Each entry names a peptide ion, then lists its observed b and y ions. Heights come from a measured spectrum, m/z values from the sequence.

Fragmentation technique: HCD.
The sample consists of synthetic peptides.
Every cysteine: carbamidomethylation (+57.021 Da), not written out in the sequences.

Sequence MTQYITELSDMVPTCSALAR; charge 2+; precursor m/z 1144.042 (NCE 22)
ion 175.119: 3 "y1"
ion 246.156: 3 "y2"
ion 359.240: 3 "y3"
ion 361.154: 4 "b3"
ion 430.277: 1 "y4"
ion 517.309: 3 "y5"
ion 524.217: 8 "b4"
ion 637.301: 11 "b5"
ion 677.340: 3 "y6"
ion 738.349: 3 "b6"
ion 778.388: 1 "y7"
ion 867.392: 7 "b7"
ion 875.440: 100 "y8"
ion 963.969: 1 "y17^2+"
ion 974.509: 15 "y9"
ion 980.476: 10 "b8"
ion 1067.508: 7 "b9"
ion 1105.549: 7 "y10"
ion 1182.535: 10 "b10"
ion 1220.576: 14 "y11"
ion 1307.608: 29 "y12"
ion 1313.575: 8 "b11"
ion 1412.644: 15 "b12"
ion 1420.692: 14 "y13"
ion 1549.735: 4 "y14"
ion 1650.783: 16 "y15"
ion 1763.867: 4 "y16"

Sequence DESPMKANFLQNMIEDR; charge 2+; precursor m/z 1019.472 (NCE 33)
ion 175.119: 39 "y1"
ion 245.077: 20 "b2"
ion 290.146: 25 "y2"
ion 332.109: 13 "b3"
ion 419.188: 20 "y3"
ion 429.162: 18 "b4"
ion 532.273: 12 "y4"
ion 560.202: 3 "b5"
ion 663.313: 12 "y5"
ion 688.297: 2 "b6"
ion 739.875: 36 "y12^2+"
ion 759.334: 22 "b7"
ion 777.356: 27 "y6"
ion 805.395: 7 "y13^2+"
ion 853.921: 63 "y14^2+"
ion 873.377: 7 "b8"
ion 897.437: 28 "y15^2+"
ion 905.415: 37 "y7"
ion 961.959: 16 "y16^2+"
ion 1018.499: 39 "y8"
ion 1020.445: 7 "b9"
ion 1165.567: 29 "y9"
ion 1279.610: 70 "y10"
ion 1350.647: 100 "y11"
ion 1478.742: 17 "y12"
ion 1609.782: 2 "y13"
ion 1706.835: 2 "y14"

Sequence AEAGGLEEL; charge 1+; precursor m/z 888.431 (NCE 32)
ion 132.102: 47 "y1"
ion 201.087: 100 "b2"
ion 261.145: 29 "y2"
ion 272.124: 41 "b3"
ion 329.146: 16 "b4"
ion 386.167: 89 "b5"
ion 390.187: 23 "y3"
ion 499.251: 88 "b6"
ion 503.271: 10 "y4"
ion 560.293: 3 "y5"
ion 617.314: 7 "y6"
ion 628.294: 53 "b7"
ion 688.351: 19 "y7"
ion 757.336: 19 "b8"

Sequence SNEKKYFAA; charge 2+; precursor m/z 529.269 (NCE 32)
ion 161.092: 77 "y2"
ion 202.082: 100 "b2"
ion 308.160: 14 "y3"
ion 331.125: 28 "b3"
ion 428.732: 14 "y7^2+"
ion 449.227: 28 "b7^2+"
ion 459.220: 6 "b4"
ion 484.745: 44 "b8^2+"
ion 485.753: 44 "y8^2+"
ion 587.315: 18 "b5"
ion 599.319: 38 "y5"
ion 727.414: 43 "y6"
ion 750.378: 28 "b6"
ion 856.456: 37 "y7"
ion 897.446: 25 "b7"
ion 968.484: 4 "b8"

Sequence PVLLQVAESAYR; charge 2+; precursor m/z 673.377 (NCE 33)
ion 175.119: 32 "y1"
ion 197.128: 100 "b2"
ion 310.213: 83 "b3"
ion 338.182: 4 "y2"
ion 409.219: 4 "y3"
ion 423.297: 17 "b4"
ion 496.251: 21 "y4"
ion 551.355: 10 "b5"
ion 625.294: 16 "y5"
ion 696.331: 53 "y6"
ion 795.400: 55 "y7"
ion 923.458: 67 "y8"
ion 1036.542: 62 "y9"
ion 1149.626: 54 "y10"
ion 1248.695: 12 "y11"

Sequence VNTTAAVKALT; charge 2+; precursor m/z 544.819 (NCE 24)
ion 120.066: 38 "y1"
ion 214.119: 100 "b2"
ion 233.150: 12 "y2"
ion 304.187: 3 "y3"
ion 315.166: 39 "b3"
ion 387.740: 3 "y8^2+"
ion 393.229: 2 "b8^2+"
ion 416.214: 9 "b4"
ion 428.748: 20 "b9^2+"
ion 432.282: 38 "y4"
ion 438.263: 10 "y9^2+"
ion 485.290: 18 "b10^2+"
ion 487.251: 12 "b5"
ion 495.285: 5 "y10^2+"
ion 531.350: 31 "y5"
ion 558.288: 12 "b6"
ion 602.387: 55 "y6"
ion 657.357: 10 "b7"
ion 673.424: 68 "y7"
ion 774.472: 56 "y8"
ion 785.452: 4 "b8"
ion 856.489: 39 "b9"
ion 875.520: 81 "y9"
ion 969.573: 27 "b10"
ion 989.563: 12 "y10"

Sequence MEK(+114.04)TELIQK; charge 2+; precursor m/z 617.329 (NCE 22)
ion 147.113: 31 "y1"
ion 261.090: 38 "b2"
ion 275.171: 42 "y2"
ion 388.255: 23 "y3"
ion 487.287: 100 "y7^2+"
ion 501.340: 21 "y4"
ion 503.228: 63 "b3"
ion 544.276: 6 "b8^2+"
ion 551.809: 50 "y8^2+"
ion 604.276: 12 "b4"
ion 630.382: 25 "y5"
ion 731.430: 78 "y6"
ion 733.319: 11 "b5"
ion 846.403: 18 "b6"
ion 959.487: 49 "b7"
ion 973.568: 64 "y7"
ion 1087.545: 30 "b8"
ion 1102.610: 12 "y8"

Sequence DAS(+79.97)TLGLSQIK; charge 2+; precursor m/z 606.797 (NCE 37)
ion 147.113: 22 "y1"
ion 187.071: 21 "b2"
ion 260.197: 19 "y2"
ion 354.070: 3 "b3"
ion 379.742: 2 "y7^2+"
ion 388.255: 10 "y3"
ion 475.287: 35 "y4"
ion 588.372: 13 "y5"
ion 645.393: 100 "y6"
ion 758.477: 30 "y7"
ion 859.525: 7 "y8"